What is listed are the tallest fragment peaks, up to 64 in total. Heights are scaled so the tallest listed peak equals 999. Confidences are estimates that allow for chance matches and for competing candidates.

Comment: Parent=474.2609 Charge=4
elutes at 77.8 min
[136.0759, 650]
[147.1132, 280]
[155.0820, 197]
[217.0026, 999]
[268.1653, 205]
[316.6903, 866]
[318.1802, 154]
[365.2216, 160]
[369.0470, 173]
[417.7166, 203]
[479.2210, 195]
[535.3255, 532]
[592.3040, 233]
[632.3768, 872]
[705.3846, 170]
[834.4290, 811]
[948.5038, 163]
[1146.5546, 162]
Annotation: 147.1132 = y(1)+ +K | 365.2216 = y(3)+ +FA | 535.3255 = y(5)+ +GI | 268.1653 = y(5)++ | 632.3768 = y(6)+ +P | 316.6903 = y(6)++ | 479.2210 = b(4)+ | 592.3040 = b(5)+ +I | 705.3846 = b(6)+ +I | 834.4290 = b(7)+ +E | 417.7166 = b(7)++ | 155.0820 = int. PG | 318.1802 = int. GIF
Best candidate: FGHHIIEIESVPGIFAK (near certain, 99%)
Monoisotopic mass: 1893.0149 Da
Intensity explained: 69%

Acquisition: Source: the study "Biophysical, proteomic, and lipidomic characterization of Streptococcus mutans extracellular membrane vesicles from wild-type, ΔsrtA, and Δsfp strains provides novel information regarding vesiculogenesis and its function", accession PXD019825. Sample: Streptococcus mutans serotype C. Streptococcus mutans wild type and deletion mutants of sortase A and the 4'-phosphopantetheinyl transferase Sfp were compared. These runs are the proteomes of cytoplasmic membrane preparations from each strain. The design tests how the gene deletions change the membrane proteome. The enzyme used for digestion was trypsin. The spectra were recorded on Q Exactive HF.